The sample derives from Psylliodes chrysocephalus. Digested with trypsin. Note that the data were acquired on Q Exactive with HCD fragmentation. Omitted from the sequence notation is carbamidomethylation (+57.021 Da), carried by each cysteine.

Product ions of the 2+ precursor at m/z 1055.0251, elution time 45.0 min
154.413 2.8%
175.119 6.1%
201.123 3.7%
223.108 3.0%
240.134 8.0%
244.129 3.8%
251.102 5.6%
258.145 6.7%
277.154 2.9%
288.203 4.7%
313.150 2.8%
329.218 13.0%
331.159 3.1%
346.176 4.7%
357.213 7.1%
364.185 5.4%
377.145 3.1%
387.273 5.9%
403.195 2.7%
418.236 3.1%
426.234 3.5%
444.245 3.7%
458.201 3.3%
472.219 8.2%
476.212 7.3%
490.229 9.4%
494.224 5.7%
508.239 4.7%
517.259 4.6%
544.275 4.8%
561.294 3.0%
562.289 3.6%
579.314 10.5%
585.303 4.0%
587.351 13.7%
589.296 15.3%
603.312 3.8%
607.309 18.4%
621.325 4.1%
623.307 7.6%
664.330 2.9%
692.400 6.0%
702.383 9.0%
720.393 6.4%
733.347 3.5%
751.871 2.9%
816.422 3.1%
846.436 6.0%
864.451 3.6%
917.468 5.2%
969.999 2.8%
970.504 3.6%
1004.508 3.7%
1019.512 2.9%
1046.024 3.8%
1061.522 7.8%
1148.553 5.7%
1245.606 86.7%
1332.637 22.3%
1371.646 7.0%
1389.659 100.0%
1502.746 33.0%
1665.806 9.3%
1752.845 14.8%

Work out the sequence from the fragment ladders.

The precursor ion (m/z 1055.0251, charge 2+) has a neutral mass of 2108.036 Da.

y fragments, read from the C-terminus, starting with one water and one proton (19.018):
y1 175.119: +156.101 = R
y2 288.203: +113.084 = L/I
y3 387.273: +99.070 = V
y5 587.351: +200.078 = a gap that fits A + E (order open)
y6 702.383: +115.032 = D
y7 816.422: +114.039 = N
y8 917.468: +101.046 = T
y9 1004.508: +87.040 = S
y10 1061.522: +57.014 = G
y11 1148.553: +87.031 = S
y12 1245.606: +97.053 = P
y13 1332.637: +87.031 = S
y14 1389.659: +57.022 = G
y15 1502.746: +113.087 = L/I
y16 1665.806: +163.060 = Y
y17 1752.845: +87.039 = S
From the final y ion to the full peptide (MH+): 356.20 = an unresolved gap

Stepping through the b ions from the N-terminus, beginning from a proton (1.007):
b2 201.123: +200.116 = a gap that fits L/I + S, or T + V (order open)
b3 258.145: +57.022 = G
b4 357.213: +99.068 = V
b5 444.245: +87.032 = S
b6 607.309: +163.064 = Y
b7 720.393: +113.084 = L/I
b9 864.451: +144.058 = a gap that fits G + S (order open)

What the steps support is {200.116}GVSYLGSPSGSTND{200.078}VLR; they leave the rest open. Leu and Ile weigh the same, so both are written L.

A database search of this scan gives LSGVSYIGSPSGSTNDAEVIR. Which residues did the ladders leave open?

The gap of 200.116 is LS, calculated 200.116.
The gap of 200.078 is AE, calculated 200.080.
Peptide mass: 2108.039 Da (calculated).

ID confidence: high
Peaks accounted for:
  175.119 y1
  201.123 b2
  223.108 SY-CO internal
  240.134 b3-H2O
  244.129 SGV internal
  251.102 SY internal
  258.145 b3
  277.154 YI internal
  288.203 y2
  329.218 a4
  331.159 SGVS internal
  346.176 SYI-H2O internal
  357.213 b4
  364.185 SYI internal
  387.273 y3
  426.234 b5-H2O
  444.245 b5
  579.314 a6
  587.351 y5
  589.296 b6-H2O
  607.309 b6
  623.307 y12^2
  692.400 a7
  702.383 y6
  720.393 b7
  751.871 y15^2
  816.422 y7
  846.436 b9-H2O
  864.451 b9
  917.468 y8
  1004.508 y9
  1046.024 precursor-H2O^2
  1061.522 y10
  1148.553 y11
  1245.606 y12
  1332.637 y13
  1371.646 y14-H2O
  1389.659 y14
  1502.746 y15
  1665.806 y16
  1752.845 y17